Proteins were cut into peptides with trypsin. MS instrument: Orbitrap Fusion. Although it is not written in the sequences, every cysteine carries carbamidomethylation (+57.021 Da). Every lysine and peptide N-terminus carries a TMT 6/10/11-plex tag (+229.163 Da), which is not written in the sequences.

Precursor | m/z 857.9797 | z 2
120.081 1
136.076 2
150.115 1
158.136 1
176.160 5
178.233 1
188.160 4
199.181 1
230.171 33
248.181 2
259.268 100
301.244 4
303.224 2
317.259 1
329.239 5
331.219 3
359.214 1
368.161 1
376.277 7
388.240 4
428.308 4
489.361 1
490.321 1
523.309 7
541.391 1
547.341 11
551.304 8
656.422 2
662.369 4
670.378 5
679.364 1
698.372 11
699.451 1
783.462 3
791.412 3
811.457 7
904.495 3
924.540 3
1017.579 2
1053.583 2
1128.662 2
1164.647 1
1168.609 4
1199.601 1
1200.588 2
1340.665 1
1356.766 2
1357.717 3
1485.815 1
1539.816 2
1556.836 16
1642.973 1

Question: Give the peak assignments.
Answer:
| m/z | ion |
|---|---|
| 376.28 | y1 +K |
| 490.32 | y2 +N |
| 547.34 | y3 +G |
| 662.37 | y4 +D |
| 791.41 | y5 +E |
| 904.50 | y6 +L |
| 1017.58 | y7 +L |
| 1164.65 | y8 +F |
| 331.22 | b1 +T |
| 388.24 | b2 +G |
| 551.30 | b3 +Y |
| 698.37 | b4 +F |
| 811.46 | b5 +L |
| 924.54 | b6 +L |
| 1053.58 | b7 +E |
| 1168.61 | b8 +D |
| 303.22 | a1 |
| 523.31 | a3 |
| 670.38 | a4 |
| 783.46 | a5 |
| 368.16 | GYF internal |
| 120.08 | imm F |
| 136.08 | imm Y |
| 230.17 | cleaved tag |

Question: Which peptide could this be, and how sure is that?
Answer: TGYFLLEDGNK
Conf.: good

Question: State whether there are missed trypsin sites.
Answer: There are none.

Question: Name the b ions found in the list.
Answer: b1, b2, b3, b4, b5, b6, b7 and b8.

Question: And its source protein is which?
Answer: Peptidyl-prolyl cis-trans isomerase B (ppiB, P35137), residues 3 to 13.